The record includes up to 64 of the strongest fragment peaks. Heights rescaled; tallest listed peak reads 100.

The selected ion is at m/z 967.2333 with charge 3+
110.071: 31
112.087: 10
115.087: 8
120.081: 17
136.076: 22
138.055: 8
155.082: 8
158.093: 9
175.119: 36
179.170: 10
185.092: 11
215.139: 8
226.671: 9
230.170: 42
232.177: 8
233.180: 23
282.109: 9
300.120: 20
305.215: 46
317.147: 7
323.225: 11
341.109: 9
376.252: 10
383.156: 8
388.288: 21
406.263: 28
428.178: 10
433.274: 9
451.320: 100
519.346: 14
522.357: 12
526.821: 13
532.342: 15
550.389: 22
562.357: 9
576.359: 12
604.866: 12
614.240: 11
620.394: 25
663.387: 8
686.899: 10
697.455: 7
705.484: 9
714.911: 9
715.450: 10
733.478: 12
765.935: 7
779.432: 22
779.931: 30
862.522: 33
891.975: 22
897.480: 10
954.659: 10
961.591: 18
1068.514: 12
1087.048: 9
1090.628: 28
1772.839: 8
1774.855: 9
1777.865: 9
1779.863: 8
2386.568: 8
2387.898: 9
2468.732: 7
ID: [TMTpro]-TITLEVEPSDTIENVK[TMTpro]AK[TMTpro], very high, 99%
Mods: a TMTpro tag on the N-terminus, a TMTpro tag on K16 and a TMTpro tag on K18; Formula: C110[13C]21H222N24[15N]6O41; Calculated monoisotopic mass: 2898.6735 Da; Precursor mass error: +1.6 ppm; Explained intensity: 36%; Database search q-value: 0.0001; Neutral mass: 2898.678 Da
Explained peaks: y1+ (451.320) | y2+ (522.357) | y3+ (954.659) | b1+ (406.263) | b2+ (519.346) | b3+ (620.394) | b4+ (733.478) | b5+ (862.522) | b6+ (961.591) | b7+ (1090.628) | a4+ (705.484) | internal-PSD-H2O (282.109) | internal-PSD (300.120) | cleaved tag (305.215)

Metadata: The sample comes from Homo sapiens. Recorded for this sample: strain: LNCaP; material: nuclear lysate. Digestion of the proteins employed trypsin. Setup: Orbitrap Exploris 480, HCD.